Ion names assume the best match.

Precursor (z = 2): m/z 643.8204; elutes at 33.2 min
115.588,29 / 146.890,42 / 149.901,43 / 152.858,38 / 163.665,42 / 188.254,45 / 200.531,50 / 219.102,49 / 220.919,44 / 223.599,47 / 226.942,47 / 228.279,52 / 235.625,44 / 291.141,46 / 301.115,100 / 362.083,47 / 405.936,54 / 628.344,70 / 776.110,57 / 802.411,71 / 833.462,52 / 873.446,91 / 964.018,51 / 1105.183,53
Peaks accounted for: [(628.344, "y6"), (802.411, "y8 +SS"), (873.446, "y9 +A"), (301.115, "b3 +DAN")]
Interpretation: DANIASSPNVGNK
Probability correct: 0.90
Molecular formula: C52H87N17O21
Precursor mass error: +0.0 ppm
Bonds covered: 4 of 12
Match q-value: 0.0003
From protein: Ubiquitin-like protein, putative (PBANKA_0823000, A0A509AIS7)
Protein positions: 241-253
Taxon: Plasmodium berghei
Observed mass: 1285.626 Da
Residues the ladder does not order: D1-N3, P8-K13

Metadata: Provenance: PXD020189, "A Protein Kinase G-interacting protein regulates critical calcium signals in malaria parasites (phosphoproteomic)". Sample from Plasmodium berghei ANKA. Sample conditions: strain: ANKA. Proteins were proteolysed with trypsin. Acquisition was done on Orbitrap Fusion Lumos.